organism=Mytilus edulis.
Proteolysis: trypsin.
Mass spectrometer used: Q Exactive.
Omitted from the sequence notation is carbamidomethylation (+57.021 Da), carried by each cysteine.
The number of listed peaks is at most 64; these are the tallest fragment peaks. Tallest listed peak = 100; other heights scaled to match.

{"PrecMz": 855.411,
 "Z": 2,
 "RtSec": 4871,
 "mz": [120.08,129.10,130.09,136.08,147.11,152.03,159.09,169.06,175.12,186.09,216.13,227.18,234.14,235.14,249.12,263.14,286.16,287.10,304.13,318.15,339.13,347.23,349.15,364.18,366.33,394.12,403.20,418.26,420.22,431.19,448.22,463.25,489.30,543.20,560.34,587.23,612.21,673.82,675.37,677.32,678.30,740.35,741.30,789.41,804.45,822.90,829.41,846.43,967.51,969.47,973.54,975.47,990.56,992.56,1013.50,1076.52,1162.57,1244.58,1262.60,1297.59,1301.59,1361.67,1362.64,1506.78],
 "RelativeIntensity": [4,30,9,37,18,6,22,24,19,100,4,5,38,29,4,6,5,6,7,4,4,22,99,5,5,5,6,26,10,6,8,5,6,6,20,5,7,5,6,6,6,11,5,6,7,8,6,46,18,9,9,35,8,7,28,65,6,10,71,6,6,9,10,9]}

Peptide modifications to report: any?
None.

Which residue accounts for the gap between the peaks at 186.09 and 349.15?
For a gap of 163.06, the match is tyrosine (Y), with residue mass 163.06.

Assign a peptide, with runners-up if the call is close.
GQYVWTEGNDAAALSK (confident)

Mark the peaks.
147.11 → y1
234.14 → y2
347.23 → y3
418.26 → y4
489.30 → y5
560.34 → y6
675.37 → y7
789.41 → y8
846.43 → y9
975.47 → y10
1076.52 → y11
1262.60 → y12
1361.67 → y13
186.09 → b2
349.15 → b3
448.22 → b4
129.10 → y1-H2O
130.09 → y1-NH3
216.13 → y2-H2O
829.41 → y9-NH3
1244.58 → y12-H2O
169.06 → b2-NH3
431.19 → b4-NH3
420.22 → a4
235.14 → int YV-CO
263.14 → int YV
286.16 → int VW
287.10 → int GND
136.08 → Imm-Y
159.09 → Imm-W

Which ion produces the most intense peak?
The peak at m/z 186.09 is assigned to b2, which represents the first 2 residues (GQ), charge 1+.

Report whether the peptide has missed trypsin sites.
It has none.